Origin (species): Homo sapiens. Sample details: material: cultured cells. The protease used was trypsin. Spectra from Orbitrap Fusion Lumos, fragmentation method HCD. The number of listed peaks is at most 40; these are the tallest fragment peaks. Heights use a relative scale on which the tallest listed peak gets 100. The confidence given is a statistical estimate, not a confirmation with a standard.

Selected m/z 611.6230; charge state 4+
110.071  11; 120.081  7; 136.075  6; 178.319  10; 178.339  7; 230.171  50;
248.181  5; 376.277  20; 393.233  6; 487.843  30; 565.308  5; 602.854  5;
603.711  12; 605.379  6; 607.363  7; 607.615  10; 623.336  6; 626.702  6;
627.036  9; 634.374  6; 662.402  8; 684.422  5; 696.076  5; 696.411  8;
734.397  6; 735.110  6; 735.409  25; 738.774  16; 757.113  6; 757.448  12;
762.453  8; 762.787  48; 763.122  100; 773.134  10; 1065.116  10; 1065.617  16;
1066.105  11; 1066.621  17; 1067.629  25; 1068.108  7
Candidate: (+229.16)-YLEK(+229.16)QFSDLK(+229.16)QK(+229.16)
Chance of being right: 0.99
Modified residues: a TMT 6/10/11-plex tag on the N-terminus, a TMT 6/10/11-plex tag on K4, a TMT 6/10/11-plex tag on K10 and a TMT 6/10/11-plex tag on K12; Error: -1.2 ppm; Intensity explained: 33%; Backbone bonds with an ion: 6 of 11; Source protein: Phosphopentomutase (PGM2, Q96G03); Location: 88-99; Stretches of unproven order: L2-E3, K4-Q5, S7-D8, L9-Q11
Matched peaks: imm(F) (120.081), imm(Y) (136.075), whole tag (230.171), y1 (376.277), b1 (393.233), y4^2+ (487.843), y9^3+ (603.711), parent-17^4+ (607.363), parent-17^4+ 13C (607.615), b6^2+ (634.374), y7^2+ (662.402), y11^3+ (684.422), b8^2+ (735.409)